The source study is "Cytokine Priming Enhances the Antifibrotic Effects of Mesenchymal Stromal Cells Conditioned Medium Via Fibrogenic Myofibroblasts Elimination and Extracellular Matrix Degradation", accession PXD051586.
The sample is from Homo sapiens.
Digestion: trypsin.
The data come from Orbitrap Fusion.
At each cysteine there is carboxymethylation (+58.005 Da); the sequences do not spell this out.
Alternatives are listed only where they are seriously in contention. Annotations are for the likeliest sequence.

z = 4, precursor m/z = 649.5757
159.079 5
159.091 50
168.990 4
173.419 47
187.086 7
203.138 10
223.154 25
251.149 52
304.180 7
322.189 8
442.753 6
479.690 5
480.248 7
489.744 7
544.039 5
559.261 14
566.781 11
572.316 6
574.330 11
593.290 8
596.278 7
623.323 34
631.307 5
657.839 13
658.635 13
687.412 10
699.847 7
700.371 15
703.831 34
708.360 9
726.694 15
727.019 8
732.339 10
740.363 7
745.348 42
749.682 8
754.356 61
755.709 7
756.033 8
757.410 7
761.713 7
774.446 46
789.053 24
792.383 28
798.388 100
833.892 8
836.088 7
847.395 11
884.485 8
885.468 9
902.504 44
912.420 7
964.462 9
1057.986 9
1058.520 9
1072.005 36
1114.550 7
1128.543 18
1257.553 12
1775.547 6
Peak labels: 203.138: y(2) +IA, 574.330: y(5) +RSQ, 687.412: y(6) +L, 774.446: y(7) +S, 902.504: y(8) +Q, 251.149: b(2) +HL, 322.189: b(3) +A, 489.744: b(8)++, 566.781: b(10)++ +PG, 623.323: b(11)++ +L, 703.831: b(12)++ +C, 754.356: b(13)++ +T, 847.395: b(14)++ +W, 726.694: b(18)+++, 798.388: b(20)+++ +SQ, 836.088: b(21)+++ +I, 442.753: y(8)-H2O++, 1128.543: y(19)-H2O++, 304.180: b(3)-H2O, 1114.550: b(10)-H2O, 745.348: b(13)-H2O++, 223.154: a(2), 159.091: immonium W
Peptide matches:
1) HLACLPREPGLCTWQSLRSQIA	99%
Modifications: only the fixed ones
Matched intensity: 60%
Bonds covered: 14 of 21
Organism: Homo sapiens
Neutral mass: 2594.274 Da